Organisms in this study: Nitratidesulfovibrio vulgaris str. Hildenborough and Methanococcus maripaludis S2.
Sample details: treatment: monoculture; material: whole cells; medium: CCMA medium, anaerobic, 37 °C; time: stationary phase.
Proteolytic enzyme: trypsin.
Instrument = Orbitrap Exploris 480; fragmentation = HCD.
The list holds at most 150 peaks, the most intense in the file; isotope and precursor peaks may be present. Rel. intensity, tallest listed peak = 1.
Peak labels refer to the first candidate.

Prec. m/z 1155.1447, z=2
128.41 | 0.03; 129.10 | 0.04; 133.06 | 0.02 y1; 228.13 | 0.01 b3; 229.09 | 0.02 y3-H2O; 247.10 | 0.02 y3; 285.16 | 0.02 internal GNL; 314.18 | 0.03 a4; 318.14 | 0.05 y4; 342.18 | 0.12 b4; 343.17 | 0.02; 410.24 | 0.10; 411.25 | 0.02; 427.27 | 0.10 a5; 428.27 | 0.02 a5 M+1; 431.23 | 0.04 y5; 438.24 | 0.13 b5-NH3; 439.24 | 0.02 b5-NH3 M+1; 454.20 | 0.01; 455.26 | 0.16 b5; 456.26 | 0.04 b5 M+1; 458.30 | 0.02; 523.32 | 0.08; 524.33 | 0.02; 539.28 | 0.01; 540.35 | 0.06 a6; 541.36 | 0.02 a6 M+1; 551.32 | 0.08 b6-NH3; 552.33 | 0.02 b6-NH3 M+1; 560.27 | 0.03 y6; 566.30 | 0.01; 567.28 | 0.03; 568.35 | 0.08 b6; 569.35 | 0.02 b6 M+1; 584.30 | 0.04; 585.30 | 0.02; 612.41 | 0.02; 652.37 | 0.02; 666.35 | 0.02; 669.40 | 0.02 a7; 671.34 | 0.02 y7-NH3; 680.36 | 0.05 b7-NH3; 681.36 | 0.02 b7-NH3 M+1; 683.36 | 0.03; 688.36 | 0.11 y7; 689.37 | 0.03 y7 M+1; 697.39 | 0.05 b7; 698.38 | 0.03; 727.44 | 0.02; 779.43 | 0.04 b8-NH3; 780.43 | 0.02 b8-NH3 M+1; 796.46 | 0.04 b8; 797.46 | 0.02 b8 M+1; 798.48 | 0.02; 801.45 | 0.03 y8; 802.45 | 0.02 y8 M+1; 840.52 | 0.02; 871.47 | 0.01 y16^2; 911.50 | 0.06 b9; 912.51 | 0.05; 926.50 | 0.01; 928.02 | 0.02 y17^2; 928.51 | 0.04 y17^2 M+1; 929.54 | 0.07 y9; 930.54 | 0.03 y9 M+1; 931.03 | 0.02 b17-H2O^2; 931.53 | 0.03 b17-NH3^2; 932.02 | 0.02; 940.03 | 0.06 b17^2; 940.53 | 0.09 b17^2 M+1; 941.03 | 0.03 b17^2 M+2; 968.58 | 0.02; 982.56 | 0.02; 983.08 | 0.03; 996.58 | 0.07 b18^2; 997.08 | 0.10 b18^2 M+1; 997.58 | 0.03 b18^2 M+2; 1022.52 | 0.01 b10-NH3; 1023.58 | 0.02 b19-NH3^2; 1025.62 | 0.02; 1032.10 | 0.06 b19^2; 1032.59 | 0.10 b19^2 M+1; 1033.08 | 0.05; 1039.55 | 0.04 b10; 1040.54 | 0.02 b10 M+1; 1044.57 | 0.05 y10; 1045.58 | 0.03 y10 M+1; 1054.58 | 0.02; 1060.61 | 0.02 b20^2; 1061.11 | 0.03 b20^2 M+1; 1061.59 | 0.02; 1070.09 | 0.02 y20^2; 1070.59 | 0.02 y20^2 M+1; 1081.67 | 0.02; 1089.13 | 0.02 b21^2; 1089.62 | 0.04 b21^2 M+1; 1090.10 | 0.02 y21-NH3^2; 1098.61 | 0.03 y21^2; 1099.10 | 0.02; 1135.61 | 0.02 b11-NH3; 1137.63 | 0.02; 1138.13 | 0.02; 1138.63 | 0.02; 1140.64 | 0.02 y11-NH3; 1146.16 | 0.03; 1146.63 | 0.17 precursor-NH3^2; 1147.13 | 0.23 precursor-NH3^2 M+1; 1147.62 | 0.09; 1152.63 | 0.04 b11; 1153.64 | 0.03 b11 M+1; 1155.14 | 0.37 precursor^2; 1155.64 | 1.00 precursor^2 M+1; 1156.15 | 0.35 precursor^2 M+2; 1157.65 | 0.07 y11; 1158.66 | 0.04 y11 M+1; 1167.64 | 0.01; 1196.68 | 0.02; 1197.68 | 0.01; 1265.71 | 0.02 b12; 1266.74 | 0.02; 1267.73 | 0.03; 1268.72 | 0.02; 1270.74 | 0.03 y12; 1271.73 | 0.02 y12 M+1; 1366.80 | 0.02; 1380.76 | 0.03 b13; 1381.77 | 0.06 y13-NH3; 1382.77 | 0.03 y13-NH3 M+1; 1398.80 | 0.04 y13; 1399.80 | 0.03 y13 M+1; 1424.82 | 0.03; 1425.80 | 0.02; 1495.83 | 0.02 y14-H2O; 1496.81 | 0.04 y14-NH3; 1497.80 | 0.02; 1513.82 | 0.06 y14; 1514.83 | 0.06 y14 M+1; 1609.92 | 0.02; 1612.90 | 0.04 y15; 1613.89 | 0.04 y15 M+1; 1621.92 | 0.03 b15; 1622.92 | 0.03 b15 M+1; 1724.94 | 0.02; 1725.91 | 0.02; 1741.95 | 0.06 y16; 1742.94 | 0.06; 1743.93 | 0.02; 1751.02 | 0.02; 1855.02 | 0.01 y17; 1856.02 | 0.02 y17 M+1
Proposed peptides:
1. LGGNLIEVDQILDKIKEIAGGN [secure]
Theoretical neutral mass: 2308.2638 Da
Intensity explained: 80%
Backbone bonds with an ion: 21 of 21
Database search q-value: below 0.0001
From protein: 2-oxoisovalerate oxidoreductase subunit beta (vorB, Q6LXS6)
Location: 330-351